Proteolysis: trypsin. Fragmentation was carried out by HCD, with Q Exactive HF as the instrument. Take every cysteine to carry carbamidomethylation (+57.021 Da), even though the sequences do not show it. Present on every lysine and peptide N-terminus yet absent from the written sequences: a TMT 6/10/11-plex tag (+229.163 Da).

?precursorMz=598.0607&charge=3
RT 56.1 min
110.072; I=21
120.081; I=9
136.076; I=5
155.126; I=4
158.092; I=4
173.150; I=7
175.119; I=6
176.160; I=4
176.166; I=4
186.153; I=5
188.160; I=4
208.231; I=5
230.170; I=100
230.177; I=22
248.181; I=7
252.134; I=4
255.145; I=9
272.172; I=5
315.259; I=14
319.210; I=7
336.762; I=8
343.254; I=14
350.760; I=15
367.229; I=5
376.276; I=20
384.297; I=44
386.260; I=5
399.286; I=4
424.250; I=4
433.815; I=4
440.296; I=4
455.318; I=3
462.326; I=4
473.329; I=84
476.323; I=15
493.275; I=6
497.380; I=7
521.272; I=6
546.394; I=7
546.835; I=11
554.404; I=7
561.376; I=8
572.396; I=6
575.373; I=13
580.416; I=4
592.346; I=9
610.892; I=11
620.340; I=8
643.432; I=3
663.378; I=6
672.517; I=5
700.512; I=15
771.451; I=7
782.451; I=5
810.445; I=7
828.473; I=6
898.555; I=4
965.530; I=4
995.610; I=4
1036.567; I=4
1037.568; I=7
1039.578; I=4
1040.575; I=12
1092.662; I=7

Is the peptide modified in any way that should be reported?
No modification to report.

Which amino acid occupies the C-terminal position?
Lysine, symbol K.

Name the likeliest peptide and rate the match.
IKPPGPTAVPK
Probability: 99%
Other possibilities: none in contention

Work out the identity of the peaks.
intact tag at 230.170; internal PPG at 252.134; a1 at 315.259; b1 at 343.254; b2 2+ at 350.760; y1 at 376.276; b3 2+ at 399.286; y2-H2O at 455.318; y2 at 473.329; b5 2+ at 476.323; internal PPGPTA at 521.272; y9 2+ at 546.835; y3 at 572.396; b7 2+ at 575.373; b8 2+ at 610.892; y4 at 643.432; a2 at 672.517; b2 at 700.512; y7 at 898.555; y8 at 995.610; y9 at 1092.662

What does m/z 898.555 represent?
The peak at m/z 898.555 belongs to y7, i.e. the last 7 residues (GPTAVPK), charge 1+.

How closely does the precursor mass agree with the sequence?
m/z calculated: 598.0603. Resulting error: +0.7 ppm.

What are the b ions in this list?
b1, b2, b3, b5, b7 and b8.